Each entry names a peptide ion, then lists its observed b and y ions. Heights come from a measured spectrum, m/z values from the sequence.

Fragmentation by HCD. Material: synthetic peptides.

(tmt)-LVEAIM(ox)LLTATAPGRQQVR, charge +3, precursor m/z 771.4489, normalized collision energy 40
175.1190 599 y1
274.1874 50 y2
343.2543 609 b1
343.7065 10 y5^2
402.2459 50 y3
420.7436 120 y7^2
442.3227 300 b2
456.2621 150 y8^2
506.7859 40 y9^2
530.3045 110 y4
542.3045 160 y10^2
571.3653 509 b3
592.8284 70 y11^2
642.4024 999 b4
649.3704 70 y12^2
705.9124 110 y13^2
755.4865 759 b5
840.4799 260 y7
902.5219 220 b6
911.5170 70 y8
1012.5646 120 y9
1015.6059 70 b7
1083.6018 80 y10
1184.6494 130 y11
1297.7335 60 y12

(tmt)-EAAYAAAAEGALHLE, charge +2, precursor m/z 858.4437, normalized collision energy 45
148.0604 40 y1
261.1445 60 y2
359.2128 460 b1
398.2034 190 y3
420.2165 20 y8^2
430.2499 529 b2
501.2870 879 b3
664.3503 839 b4
735.3875 999 b5
806.4246 729 b6
877.4617 400 b7
948.4988 140 b8
1077.5414 80 b9
1134.5629 110 b10
1205.6000 40 b11

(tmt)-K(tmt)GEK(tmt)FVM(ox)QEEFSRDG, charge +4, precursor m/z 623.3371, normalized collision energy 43
191.0663 180 y2
294.2177 230 b1^2
322.7284 110 b2^2
347.1674 230 y3
377.5882 420 b4^3
387.2497 559 b3^2
426.6110 999 b5^3
434.1994 480 y4
459.6338 879 b6^3
508.6456 210 b7^3
551.3318 80 b8^3
565.8787 200 b4^2
581.2678 999 y5
587.4281 240 b1
594.3460 120 b9^3
639.4129 400 b5^2
688.9471 300 b6^2
710.3104 869 y6
773.4922 140 b3
839.3530 569 y7
967.4116 330 y8

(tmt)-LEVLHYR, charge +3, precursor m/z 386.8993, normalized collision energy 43
175.1190 360 y1
238.1242 120 y3^2
338.1823 340 y2
343.2543 569 b1
472.2969 999 b2
475.2412 210 y3
571.3653 110 b3
588.3253 60 y4

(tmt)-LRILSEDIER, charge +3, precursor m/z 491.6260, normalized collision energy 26
175.1190 370 y1
250.1813 80 b2^2
304.1616 20 y2
306.7234 20 b3^2
343.2543 10 b1
363.2654 20 b4^2
406.7814 20 b5^2
417.2456 370 y3
471.3027 100 b6^2
528.8162 999 b7^2
532.2725 110 y4
585.3582 210 b8^2
649.8795 669 b9^2
661.3151 70 y5
748.3472 160 y6
974.5153 20 y8
1056.6251 10 b7

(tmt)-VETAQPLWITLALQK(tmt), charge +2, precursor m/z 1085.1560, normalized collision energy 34
329.2386 190 b1
376.2757 270 y1
458.2812 260 b2
504.3343 260 y2
559.3289 200 b3
617.4184 260 y3
630.3660 400 b4
688.4555 260 y4
758.4246 999 b5
801.5396 120 y5
855.4774 50 b6
902.5872 280 y6
968.5614 240 b7
1015.6713 180 y7
1154.6407 160 b8
1201.7506 140 y8
1267.7247 130 b9
1314.8347 30 y9
1368.7725 50 b10
1411.8875 480 y10
1481.8566 30 b11
1539.9460 50 y11
1552.8937 50 b12
1610.9832 30 y12
1665.9777 10 b13
1841.0734 20 y14

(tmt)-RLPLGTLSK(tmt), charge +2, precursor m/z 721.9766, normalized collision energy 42
376.2757 460 y1
386.2713 999 b1
463.3078 390 y2
472.8026 30 y7^2
499.3554 160 b2
529.3445 30 y8^2
576.3918 180 y3
677.4395 90 y4
709.4922 40 b4
734.4610 260 y5
766.5137 30 b5
847.5450 100 y6
944.5978 500 y7
980.6454 30 b7
1057.6819 140 y8
1067.6775 80 b8